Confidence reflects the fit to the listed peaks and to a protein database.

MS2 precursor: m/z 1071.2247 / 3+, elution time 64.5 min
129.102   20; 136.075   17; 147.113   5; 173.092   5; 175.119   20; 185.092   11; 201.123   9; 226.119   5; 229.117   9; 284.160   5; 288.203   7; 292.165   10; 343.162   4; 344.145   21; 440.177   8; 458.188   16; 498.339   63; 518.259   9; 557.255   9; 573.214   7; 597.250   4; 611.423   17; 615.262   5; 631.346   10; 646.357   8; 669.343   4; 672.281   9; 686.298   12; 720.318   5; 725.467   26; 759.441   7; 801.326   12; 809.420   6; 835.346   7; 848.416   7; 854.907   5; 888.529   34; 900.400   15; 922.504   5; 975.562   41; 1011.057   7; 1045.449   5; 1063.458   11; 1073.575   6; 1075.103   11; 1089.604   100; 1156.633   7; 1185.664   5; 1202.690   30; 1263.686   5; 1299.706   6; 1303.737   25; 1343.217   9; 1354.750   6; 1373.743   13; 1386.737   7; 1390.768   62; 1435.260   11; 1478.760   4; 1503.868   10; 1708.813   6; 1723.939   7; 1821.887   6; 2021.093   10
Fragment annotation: 175.119 y(1), 288.203 y(2), 498.339 y(4), 611.423 y(5), 725.467 y(6), 888.529 y(7), 975.562 y(8), 1089.604 y(9), 1202.690 y(10), 1303.737 y(11), 1390.768 y(12), 1723.939 y(15), 2021.093 y(18), 1011.057 y(18)^2, 1075.103 y(19)^2, 1156.633 y(20)^2, 1263.686 y(22)^2, 229.117 b(2), 344.145 b(3), 615.262 b(6), 686.298 b(7), 801.326 b(8), 900.400 b(9), 1063.458 b(10), 1708.813 b(16), 854.907 b(16)^2, 1821.887 b(17), 1185.664 y(10)-NH3, 1373.743 y(12)-NH3, 597.250 b(6)-H2O, 1045.449 b(10)-H2O, 201.123 a(2), 185.092 int. PS, 292.165 int. YK, 343.162 int. PSSA, 458.188 int. PSSAD, 518.259 int. PSLGY, 557.255 int. PSSADV, 631.346 int. PSLGYI, 136.075 imm Y
Best match: LDDPSSADVYKPSLGYISTLNSYNLPILR (confident, 99%)
Molecular formula: C145H227N35O47; Precursor mass error: +2.3 ppm; Bond coverage: 21 of 28; Neutral mass: 3210.652 Da; Peptide ends: one end was not made by the enzyme; Residues the ladder does not order: L1-D2, P4-S6, P12-L14, G15-Y16, P26-I27

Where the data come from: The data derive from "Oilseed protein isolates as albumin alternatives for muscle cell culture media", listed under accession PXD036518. Conditions of this sample: organism: Brassica napus; material: rapeseed protein isolate; extract: alkaline extraction, acid precipitation, soluble at pH 7.2, ultrafiltration 3 kDa. Proteins were digested with trypsin. Fragment spectra were generated by HCD and measured on Orbitrap Exploris 480.